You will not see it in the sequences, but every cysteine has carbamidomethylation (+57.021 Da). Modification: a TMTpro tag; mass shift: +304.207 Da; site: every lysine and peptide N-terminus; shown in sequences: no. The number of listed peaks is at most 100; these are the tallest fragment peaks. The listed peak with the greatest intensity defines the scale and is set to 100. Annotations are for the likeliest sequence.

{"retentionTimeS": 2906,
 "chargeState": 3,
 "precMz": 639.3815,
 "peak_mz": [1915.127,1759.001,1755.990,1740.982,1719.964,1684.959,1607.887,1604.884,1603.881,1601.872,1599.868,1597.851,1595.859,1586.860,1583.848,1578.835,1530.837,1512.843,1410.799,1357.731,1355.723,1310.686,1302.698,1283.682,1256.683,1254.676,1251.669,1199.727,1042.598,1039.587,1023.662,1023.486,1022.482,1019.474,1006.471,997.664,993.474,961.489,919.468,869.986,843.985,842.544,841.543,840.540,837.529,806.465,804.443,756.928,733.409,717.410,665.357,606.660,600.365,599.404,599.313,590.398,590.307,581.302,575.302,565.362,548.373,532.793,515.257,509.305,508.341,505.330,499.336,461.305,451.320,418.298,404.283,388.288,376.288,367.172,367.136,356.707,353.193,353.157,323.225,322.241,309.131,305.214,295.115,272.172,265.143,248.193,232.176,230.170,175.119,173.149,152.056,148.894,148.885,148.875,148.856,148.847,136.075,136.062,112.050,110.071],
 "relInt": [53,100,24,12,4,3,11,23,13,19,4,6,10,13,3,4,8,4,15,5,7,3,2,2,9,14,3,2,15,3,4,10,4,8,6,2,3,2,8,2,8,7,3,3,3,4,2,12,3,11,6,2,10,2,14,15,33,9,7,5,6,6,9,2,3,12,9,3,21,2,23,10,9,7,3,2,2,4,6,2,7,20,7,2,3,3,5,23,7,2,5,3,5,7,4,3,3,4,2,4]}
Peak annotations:
451.320,y1+
565.362,y2+
997.664,y3+
499.336,y3++
1199.727,y5+
600.365,y5++
1512.843,y8+
756.928,y8++
404.283,b1+
505.330,b2+
717.410,b4+
804.443,b5+
919.468,b6+
733.409,b8++
376.288,a1+
305.214,whole tag
Peptide call: VTPDSDKNK
Match probability: 99%
Chemical formula: C65[13C]21H145N15[15N]6O26 | Precursor mass error: +1.6 ppm | Share of listed intensity explained: 18% | Backbone bonds with an ion: 7 of 8 | Protein match: Filamin-B (Flnb, Q80X90) | Residues the ladder does not order: P3-D4

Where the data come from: The sample material stems from Mus musculus. The peptides result from digestion with trypsin. Acquisition was done on Orbitrap Fusion Lumos.